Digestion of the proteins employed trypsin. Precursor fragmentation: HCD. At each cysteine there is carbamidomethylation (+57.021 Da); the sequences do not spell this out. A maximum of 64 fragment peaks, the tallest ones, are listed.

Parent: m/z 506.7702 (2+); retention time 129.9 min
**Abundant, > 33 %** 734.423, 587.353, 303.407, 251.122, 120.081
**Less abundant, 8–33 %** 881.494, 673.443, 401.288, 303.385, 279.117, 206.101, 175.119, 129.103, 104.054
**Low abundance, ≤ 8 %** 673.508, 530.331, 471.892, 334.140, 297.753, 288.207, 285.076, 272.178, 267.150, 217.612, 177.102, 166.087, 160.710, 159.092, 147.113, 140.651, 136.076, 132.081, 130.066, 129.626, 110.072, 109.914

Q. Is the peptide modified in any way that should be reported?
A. None.

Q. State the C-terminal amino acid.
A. R, that is, arginine.

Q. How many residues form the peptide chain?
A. 8 amino acid residues.

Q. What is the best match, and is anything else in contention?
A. {"MFFGELLR": "99%"}

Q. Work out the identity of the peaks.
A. immonium M at 104.054, immonium F at 120.081, y1 at 175.119, a2 at 251.122, b2 at 279.117, y2 at 288.207, internal FGE at 334.140, y3 at 401.288, y4 at 530.331, y5 at 587.353, y6 at 734.423, y7 at 881.494

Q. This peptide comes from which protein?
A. NADH dehydrogenase (ubiquinone) 23 kDa subunit (ND-23, Q9VF27), residues 66 to 73.

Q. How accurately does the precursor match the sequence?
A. Calculated m/z: 506.7679; error: +4.6 ppm.

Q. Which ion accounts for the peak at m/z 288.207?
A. The peak at m/z 288.207 is the ion y2, which here means the last 2 residues (LR), charge 1+.

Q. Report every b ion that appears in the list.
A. b2.